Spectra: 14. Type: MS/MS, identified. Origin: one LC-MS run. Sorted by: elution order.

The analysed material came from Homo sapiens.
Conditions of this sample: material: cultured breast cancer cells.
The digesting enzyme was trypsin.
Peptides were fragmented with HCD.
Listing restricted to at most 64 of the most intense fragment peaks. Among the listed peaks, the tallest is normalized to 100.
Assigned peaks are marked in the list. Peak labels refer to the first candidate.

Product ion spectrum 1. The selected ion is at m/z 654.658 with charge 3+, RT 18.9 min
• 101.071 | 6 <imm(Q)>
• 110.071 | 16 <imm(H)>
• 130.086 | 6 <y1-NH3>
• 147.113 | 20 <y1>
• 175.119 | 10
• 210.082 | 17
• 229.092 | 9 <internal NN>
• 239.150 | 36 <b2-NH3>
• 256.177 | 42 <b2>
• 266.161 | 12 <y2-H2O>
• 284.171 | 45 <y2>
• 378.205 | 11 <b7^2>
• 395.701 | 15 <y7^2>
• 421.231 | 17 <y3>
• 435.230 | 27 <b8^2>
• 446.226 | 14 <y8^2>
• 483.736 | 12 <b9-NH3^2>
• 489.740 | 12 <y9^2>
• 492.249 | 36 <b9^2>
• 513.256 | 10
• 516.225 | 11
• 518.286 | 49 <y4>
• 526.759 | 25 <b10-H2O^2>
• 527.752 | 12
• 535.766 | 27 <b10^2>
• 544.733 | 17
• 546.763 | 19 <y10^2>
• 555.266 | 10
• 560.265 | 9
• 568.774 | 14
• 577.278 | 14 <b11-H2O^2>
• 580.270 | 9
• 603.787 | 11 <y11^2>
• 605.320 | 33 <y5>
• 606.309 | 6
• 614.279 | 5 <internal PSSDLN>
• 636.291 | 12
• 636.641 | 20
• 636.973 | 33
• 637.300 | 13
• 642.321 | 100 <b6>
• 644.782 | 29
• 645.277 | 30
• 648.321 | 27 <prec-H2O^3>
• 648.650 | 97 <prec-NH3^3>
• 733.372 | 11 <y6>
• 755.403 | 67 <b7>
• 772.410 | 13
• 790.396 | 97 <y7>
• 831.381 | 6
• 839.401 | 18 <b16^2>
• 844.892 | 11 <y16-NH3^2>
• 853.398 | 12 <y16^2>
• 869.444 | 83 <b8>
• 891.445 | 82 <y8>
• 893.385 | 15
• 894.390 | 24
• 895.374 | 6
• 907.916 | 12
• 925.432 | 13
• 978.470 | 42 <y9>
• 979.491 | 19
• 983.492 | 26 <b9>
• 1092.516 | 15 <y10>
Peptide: VRPSSDLNNSTGQSPHHK via the M+1 peak
Est. probability: 90%
Other possibilities: none close
Modified residues: none
Theoretical neutral mass: 1959.9511 Da
Taxon: Homo sapiens

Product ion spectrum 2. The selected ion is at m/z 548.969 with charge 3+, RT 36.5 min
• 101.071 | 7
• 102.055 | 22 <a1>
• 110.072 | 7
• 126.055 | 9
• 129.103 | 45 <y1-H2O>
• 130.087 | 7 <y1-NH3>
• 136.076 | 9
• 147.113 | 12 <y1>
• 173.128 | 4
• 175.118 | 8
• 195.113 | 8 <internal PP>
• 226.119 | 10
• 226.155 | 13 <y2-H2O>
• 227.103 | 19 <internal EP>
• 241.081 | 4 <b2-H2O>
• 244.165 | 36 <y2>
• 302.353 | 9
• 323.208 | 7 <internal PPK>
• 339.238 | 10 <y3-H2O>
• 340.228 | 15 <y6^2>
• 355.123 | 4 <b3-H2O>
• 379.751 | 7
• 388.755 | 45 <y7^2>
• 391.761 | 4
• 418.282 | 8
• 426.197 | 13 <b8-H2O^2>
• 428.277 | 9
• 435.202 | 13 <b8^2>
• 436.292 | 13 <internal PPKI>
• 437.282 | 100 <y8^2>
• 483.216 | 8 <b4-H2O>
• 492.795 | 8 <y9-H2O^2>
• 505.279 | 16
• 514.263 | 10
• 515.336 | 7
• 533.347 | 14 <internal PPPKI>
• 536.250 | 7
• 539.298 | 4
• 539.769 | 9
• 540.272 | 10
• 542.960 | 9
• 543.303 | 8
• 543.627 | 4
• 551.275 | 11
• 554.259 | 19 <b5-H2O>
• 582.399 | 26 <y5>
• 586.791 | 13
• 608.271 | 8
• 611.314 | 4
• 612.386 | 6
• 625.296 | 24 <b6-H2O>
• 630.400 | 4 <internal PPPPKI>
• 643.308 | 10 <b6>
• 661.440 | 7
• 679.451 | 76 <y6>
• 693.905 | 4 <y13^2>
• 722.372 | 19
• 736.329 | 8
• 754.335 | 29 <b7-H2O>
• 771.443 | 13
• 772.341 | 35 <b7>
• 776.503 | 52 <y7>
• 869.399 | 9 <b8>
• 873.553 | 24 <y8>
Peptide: EENKAAEPPPPKIPK
Est. probability: 99%
Other possibilities: none close
Modified residues: none
Theoretical neutral mass: 1643.8883 Da
Taxon: Homo sapiens

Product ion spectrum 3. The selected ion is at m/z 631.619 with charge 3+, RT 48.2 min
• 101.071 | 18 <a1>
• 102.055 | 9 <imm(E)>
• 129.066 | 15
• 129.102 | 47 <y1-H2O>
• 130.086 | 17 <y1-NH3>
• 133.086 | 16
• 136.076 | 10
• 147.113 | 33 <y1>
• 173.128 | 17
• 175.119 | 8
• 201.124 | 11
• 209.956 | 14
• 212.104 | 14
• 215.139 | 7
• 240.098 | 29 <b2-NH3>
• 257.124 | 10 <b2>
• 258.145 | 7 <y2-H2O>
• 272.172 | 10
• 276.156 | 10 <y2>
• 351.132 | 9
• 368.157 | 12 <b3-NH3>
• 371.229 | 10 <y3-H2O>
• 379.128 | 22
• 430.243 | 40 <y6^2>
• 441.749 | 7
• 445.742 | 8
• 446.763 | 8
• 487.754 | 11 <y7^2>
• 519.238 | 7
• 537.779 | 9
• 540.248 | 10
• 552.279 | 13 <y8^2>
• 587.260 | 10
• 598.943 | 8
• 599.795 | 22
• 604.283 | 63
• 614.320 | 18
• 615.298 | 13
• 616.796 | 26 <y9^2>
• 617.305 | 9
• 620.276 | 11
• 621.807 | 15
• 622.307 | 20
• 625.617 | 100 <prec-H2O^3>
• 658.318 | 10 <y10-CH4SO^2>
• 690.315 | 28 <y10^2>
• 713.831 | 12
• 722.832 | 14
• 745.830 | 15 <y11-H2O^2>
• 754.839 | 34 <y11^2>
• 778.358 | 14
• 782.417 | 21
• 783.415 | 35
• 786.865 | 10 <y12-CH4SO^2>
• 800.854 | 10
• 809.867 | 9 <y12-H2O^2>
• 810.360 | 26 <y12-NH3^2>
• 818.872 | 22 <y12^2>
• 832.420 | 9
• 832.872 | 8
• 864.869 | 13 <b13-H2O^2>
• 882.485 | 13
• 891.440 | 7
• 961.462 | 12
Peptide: QQQEM(ox)EEDQRWLEK
Est. probability: 99%
Other possibilities: none close
Modified residues: oxidation on M5
Theoretical neutral mass: 1891.8370 Da
Taxon: Homo sapiens

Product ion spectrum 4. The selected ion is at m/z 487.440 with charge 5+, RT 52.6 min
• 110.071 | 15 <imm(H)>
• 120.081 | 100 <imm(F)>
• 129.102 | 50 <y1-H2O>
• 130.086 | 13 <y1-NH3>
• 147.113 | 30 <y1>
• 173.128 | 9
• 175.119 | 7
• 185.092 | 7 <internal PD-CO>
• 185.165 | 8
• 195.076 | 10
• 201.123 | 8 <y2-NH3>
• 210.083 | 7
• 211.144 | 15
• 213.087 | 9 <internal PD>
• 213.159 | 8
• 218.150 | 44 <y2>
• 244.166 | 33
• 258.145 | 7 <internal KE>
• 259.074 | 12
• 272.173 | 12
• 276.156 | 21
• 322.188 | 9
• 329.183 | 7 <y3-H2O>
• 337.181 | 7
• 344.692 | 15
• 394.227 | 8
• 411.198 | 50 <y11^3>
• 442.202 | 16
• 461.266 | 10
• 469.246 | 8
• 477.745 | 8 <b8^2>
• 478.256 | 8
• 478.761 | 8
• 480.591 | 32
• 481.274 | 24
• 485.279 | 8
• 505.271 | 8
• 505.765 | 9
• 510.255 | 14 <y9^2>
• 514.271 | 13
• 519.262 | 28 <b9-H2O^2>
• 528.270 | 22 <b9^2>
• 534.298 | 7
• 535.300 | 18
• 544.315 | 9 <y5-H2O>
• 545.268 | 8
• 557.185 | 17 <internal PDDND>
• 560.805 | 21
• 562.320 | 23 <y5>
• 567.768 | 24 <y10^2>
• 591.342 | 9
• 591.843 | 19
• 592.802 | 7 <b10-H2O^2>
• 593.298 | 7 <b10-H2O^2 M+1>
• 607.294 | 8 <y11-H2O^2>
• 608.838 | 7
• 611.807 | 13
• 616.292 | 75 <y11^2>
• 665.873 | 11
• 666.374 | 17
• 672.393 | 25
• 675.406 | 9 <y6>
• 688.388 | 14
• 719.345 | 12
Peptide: IM(ox)NHKNSLTFPDDNDISKEAK
Est. probability: 90%
Other possibilities: none close
Modified residues: oxidation on M2
Theoretical neutral mass: 2432.1642 Da
Taxon: Homo sapiens

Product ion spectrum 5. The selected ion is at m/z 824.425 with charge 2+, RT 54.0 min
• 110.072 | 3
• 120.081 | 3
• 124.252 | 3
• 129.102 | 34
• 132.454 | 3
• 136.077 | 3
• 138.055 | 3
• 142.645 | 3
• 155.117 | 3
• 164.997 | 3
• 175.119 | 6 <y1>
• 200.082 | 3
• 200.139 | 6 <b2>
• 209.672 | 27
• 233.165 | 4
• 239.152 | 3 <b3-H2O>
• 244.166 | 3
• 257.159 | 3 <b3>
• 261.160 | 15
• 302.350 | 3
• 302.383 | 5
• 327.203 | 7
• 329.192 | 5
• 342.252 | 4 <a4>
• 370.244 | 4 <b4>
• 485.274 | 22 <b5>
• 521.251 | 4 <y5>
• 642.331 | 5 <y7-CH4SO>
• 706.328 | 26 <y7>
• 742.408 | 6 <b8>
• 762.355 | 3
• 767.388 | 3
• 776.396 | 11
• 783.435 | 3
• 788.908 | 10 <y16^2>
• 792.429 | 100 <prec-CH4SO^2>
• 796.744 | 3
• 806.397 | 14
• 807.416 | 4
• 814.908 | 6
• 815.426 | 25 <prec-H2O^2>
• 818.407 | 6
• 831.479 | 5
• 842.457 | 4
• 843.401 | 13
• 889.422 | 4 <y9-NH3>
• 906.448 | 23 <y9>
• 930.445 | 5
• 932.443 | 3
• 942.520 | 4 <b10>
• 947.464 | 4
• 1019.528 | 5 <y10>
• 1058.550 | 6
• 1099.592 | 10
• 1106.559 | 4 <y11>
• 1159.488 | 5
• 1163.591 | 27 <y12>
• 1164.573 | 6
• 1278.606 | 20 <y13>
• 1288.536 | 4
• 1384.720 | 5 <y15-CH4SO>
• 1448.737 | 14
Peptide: AKGLDGSLSIGQGM(ox)AAR
Est. probability: 99%
Other possibilities: none close
Modified residues: oxidation on M14
Theoretical neutral mass: 1646.8410 Da
Taxon: Homo sapiens

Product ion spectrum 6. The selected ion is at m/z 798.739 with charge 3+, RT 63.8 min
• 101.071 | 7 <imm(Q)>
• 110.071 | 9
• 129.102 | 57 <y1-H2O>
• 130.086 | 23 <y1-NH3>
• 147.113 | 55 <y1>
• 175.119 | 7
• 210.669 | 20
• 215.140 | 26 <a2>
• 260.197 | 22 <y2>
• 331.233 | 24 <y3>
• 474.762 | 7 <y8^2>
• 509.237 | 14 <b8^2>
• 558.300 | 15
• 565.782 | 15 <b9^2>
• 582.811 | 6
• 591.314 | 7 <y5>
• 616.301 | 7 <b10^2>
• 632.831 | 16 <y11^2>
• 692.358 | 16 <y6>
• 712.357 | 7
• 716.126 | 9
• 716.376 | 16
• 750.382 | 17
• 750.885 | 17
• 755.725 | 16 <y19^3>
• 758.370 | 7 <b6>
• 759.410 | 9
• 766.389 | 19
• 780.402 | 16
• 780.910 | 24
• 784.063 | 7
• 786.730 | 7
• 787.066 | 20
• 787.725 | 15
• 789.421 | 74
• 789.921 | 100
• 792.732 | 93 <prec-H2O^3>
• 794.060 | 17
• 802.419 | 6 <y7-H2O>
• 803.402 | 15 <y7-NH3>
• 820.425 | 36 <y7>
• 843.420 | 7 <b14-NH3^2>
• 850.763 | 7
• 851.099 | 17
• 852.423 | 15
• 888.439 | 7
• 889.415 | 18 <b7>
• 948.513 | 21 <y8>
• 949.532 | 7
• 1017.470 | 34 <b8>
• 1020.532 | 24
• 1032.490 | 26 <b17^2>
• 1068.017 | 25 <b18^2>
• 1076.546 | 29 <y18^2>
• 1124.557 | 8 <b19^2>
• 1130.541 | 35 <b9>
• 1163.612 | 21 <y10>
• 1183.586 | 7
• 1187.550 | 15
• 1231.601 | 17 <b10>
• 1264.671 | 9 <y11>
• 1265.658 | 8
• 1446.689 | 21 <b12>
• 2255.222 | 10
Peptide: EITEREMQLTSQKQTMEALK
Est. probability: 99%
Other possibilities: none close
Modified residues: none
Theoretical neutral mass: 2393.1930 Da
Taxon: Homo sapiens

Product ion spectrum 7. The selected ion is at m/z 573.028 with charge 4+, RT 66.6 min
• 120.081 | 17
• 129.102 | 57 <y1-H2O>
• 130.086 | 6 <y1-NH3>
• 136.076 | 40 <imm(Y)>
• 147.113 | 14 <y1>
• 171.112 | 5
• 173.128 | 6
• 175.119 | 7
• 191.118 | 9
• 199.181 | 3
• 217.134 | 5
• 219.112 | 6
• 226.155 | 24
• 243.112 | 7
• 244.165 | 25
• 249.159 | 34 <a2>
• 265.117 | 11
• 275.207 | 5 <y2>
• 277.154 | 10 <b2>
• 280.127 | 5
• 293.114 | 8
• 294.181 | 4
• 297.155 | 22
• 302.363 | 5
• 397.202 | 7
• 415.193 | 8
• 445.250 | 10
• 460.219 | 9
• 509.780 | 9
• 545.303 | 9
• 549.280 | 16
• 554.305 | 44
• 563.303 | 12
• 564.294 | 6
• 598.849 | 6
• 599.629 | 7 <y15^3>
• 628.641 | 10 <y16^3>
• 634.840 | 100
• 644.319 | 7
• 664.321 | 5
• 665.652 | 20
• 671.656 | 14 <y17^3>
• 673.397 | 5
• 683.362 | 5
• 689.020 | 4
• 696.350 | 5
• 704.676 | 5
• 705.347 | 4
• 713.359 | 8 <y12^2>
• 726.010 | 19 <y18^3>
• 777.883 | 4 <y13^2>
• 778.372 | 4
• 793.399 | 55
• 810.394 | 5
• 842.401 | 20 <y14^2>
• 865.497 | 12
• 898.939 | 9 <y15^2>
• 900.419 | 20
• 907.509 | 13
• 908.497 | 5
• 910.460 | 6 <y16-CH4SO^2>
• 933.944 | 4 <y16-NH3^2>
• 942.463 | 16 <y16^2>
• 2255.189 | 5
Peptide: IYESIEEAKSEAM(ox)KEMEKK
Est. probability: 90%
Other possibilities: IYESIEEAKSEAMKEM(ox)EKK - 10%
Modified residues: oxidation on M13
Theoretical neutral mass: 2288.0916 Da
Taxon: Homo sapiens

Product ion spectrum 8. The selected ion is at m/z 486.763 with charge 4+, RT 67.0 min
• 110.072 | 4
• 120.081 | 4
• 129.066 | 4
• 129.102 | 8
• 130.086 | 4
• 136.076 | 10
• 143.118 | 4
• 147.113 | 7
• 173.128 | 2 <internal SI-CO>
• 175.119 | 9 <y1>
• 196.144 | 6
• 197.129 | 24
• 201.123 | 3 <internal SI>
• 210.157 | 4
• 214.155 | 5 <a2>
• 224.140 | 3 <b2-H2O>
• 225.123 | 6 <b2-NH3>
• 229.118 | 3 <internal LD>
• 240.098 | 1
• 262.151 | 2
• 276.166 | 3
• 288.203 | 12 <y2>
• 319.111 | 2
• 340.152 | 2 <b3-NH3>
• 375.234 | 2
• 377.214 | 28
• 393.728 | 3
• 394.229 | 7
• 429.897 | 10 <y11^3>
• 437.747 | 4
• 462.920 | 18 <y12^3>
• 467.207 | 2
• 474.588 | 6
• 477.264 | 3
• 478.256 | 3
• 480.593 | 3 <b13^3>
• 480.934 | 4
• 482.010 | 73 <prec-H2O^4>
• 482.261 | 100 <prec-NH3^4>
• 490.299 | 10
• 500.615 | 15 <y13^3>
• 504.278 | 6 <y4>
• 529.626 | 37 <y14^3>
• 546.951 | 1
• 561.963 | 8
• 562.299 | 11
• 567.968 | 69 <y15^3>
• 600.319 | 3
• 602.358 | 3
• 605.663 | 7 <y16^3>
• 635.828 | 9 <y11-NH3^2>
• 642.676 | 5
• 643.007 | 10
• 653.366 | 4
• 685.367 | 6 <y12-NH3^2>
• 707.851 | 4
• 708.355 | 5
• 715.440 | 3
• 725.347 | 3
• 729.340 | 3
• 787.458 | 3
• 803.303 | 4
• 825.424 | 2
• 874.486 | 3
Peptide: QLDSIVGERGRLDSELR via the M+1 peak
Est. probability: 90%
Other possibilities: none close
Modified residues: none
Theoretical neutral mass: 1942.0232 Da

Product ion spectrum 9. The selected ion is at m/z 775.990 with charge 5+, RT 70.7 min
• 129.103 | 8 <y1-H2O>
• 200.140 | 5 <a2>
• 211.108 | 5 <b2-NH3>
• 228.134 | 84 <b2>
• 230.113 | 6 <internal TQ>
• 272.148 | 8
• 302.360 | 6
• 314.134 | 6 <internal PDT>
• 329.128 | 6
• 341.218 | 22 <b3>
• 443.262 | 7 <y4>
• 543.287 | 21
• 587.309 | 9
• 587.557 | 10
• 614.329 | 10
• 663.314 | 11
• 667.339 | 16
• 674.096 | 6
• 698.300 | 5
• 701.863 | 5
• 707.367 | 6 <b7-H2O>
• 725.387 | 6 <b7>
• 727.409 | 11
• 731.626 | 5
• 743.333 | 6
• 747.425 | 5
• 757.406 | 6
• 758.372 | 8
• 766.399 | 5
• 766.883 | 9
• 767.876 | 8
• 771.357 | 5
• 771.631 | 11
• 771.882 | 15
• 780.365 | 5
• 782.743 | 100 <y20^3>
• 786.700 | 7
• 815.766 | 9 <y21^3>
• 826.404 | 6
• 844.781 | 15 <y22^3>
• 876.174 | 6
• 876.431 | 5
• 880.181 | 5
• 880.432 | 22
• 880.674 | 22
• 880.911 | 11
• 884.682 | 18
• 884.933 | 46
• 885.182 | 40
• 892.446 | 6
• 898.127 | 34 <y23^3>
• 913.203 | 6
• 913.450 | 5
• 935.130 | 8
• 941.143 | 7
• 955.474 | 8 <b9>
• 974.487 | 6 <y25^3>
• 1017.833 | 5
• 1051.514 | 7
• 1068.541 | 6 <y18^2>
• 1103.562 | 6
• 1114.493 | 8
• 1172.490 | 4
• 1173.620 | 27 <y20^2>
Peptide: LNIPDTATETQC(cam)SVPIQC(cam)TDKTDKQEALFKPQAK
Est. probability: 90%
Other possibilities: none close
Modified residues: carbamidomethylation on C12 and carbamidomethylation on C18
Theoretical neutral mass: 3874.9081 Da
Taxon: Homo sapiens

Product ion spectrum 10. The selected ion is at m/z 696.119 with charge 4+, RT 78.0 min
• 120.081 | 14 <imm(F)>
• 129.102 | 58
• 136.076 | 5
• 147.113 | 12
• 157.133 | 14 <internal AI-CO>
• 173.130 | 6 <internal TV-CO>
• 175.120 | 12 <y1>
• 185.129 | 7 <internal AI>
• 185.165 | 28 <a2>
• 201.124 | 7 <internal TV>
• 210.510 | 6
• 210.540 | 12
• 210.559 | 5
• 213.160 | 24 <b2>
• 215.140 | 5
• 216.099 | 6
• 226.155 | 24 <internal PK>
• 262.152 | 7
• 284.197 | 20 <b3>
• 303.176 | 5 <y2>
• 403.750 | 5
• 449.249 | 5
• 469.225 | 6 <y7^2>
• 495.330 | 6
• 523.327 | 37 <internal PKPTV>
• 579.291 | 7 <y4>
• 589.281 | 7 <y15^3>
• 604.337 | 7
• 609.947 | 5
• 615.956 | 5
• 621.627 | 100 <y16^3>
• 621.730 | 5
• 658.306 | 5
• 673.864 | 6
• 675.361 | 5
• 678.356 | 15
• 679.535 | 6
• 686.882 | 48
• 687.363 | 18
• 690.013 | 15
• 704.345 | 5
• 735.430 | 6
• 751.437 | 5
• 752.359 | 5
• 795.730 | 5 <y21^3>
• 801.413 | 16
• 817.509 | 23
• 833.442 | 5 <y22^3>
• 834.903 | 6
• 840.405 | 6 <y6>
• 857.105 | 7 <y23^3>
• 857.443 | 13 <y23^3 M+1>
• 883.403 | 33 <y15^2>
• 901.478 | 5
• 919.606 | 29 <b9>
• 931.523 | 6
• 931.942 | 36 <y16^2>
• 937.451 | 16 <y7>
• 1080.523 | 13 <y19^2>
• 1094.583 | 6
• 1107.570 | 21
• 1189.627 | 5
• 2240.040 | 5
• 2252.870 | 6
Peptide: LVAIPKPTVPPSADEKSNPNFFEQR
Est. probability: 90%
Other possibilities: none close
Modified residues: none
Theoretical neutral mass: 2780.4497 Da
Taxon: Homo sapiens

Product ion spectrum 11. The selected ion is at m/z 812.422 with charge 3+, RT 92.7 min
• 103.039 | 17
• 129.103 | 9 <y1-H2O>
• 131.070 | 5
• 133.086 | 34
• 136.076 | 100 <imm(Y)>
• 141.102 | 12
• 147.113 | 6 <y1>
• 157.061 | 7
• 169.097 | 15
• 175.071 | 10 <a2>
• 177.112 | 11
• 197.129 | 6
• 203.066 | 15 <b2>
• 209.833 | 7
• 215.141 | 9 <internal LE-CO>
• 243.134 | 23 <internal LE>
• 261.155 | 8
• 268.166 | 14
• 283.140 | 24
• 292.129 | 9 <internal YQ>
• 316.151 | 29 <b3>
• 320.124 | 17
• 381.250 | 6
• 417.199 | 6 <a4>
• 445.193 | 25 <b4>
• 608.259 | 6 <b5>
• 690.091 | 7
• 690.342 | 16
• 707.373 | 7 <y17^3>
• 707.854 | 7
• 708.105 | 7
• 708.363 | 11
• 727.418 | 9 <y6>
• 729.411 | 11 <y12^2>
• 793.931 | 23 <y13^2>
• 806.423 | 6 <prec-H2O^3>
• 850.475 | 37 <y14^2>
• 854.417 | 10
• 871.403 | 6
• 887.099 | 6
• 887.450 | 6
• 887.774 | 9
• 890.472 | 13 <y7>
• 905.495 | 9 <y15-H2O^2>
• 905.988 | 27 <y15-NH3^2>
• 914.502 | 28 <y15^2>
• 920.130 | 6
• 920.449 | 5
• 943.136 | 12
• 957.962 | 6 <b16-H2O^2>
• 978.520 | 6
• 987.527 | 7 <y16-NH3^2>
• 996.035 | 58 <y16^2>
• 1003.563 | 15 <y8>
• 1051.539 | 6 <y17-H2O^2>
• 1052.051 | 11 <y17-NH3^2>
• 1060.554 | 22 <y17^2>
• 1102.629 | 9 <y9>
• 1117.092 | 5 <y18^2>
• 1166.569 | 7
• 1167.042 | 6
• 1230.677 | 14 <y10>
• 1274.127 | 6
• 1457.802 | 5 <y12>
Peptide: SDLEYQLENIQVLYSHEKVK
Est. probability: 99%
Other possibilities: none close
Modified residues: none
Theoretical neutral mass: 2434.2380 Da
Taxon: Homo sapiens

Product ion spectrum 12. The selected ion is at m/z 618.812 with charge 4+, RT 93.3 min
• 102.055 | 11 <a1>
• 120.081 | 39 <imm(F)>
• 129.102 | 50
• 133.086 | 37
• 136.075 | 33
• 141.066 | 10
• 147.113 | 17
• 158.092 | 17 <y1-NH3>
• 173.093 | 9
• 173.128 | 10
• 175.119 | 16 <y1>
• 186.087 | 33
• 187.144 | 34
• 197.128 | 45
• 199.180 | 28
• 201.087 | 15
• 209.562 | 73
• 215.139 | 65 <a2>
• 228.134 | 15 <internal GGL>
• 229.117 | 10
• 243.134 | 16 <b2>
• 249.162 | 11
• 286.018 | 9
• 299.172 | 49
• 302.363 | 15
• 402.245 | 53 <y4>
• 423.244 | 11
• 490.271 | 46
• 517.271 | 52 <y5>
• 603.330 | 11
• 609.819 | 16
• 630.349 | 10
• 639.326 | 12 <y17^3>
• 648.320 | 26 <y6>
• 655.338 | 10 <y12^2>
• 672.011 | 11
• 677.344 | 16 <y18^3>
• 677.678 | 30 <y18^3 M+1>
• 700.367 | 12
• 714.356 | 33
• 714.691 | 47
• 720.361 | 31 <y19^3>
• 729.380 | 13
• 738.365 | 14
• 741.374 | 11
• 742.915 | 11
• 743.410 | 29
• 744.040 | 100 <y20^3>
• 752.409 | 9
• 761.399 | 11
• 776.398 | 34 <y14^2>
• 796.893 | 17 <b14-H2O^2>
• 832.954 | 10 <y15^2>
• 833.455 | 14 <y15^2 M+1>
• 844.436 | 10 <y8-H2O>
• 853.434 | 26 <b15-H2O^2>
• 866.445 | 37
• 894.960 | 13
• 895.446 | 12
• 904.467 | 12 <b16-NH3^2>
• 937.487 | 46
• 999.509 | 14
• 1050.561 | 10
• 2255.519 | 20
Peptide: ELAENNHILERFGSLTMDGGLR
Est. probability: 98%
Other possibilities: none close
Modified residues: none
Theoretical neutral mass: 2471.2227 Da
Taxon: Homo sapiens

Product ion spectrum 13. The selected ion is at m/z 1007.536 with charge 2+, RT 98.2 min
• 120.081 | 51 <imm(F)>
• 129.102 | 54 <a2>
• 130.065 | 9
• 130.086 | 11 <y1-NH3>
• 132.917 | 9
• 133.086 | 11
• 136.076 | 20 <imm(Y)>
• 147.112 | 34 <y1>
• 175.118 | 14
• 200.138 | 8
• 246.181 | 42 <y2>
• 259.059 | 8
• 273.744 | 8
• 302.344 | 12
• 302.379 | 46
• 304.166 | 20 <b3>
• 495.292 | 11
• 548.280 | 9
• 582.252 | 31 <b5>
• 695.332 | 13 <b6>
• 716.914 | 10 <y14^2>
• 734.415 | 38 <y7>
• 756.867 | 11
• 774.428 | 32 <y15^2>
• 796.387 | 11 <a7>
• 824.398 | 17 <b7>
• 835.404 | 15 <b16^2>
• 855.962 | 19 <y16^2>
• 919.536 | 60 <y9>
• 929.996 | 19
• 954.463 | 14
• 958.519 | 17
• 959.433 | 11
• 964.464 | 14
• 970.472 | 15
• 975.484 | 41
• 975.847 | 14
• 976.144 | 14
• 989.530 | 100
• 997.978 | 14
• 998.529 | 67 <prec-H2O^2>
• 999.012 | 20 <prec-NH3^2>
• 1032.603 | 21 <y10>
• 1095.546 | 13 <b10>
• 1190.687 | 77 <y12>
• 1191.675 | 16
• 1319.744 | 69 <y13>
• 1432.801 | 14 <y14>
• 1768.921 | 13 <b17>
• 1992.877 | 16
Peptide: VGFYDIEGTLGKGNFAVVK
Est. probability: 99%
Other possibilities: none close
Modified residues: none
Theoretical neutral mass: 2013.0571 Da
Taxon: Homo sapiens

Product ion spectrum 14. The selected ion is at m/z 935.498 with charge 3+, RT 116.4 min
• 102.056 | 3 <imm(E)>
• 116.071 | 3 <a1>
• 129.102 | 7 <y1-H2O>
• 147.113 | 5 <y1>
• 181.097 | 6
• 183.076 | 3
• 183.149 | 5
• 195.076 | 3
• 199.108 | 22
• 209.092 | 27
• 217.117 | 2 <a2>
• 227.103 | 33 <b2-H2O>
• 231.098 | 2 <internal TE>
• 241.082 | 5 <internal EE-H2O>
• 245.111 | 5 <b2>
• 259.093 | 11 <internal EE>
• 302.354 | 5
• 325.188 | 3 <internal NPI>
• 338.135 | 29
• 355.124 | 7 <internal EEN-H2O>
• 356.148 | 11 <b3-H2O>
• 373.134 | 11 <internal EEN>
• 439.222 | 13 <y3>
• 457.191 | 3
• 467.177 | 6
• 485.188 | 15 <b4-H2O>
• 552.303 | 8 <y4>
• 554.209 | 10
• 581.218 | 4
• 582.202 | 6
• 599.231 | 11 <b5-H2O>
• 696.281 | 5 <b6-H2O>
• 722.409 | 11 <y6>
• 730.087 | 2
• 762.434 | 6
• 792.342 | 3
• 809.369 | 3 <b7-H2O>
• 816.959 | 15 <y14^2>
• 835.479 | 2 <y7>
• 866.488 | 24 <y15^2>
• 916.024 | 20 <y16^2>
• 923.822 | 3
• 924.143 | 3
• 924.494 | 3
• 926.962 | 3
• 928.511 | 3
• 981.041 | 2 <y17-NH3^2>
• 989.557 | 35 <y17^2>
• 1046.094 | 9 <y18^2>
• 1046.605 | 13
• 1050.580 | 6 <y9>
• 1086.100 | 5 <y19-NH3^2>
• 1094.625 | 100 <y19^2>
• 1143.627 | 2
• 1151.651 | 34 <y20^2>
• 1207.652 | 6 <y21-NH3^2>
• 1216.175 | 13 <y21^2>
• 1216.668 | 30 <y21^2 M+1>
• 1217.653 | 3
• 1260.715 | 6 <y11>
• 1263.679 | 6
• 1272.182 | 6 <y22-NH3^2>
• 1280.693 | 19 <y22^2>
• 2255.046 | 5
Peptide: (ac)-TTEENPIFVVSREPLNTIGLIYEK
Est. probability: 99%
Other possibilities: none close
Modified residues: acetylation on the N-terminus
Theoretical neutral mass: 2803.4644 Da
Taxon: Homo sapiens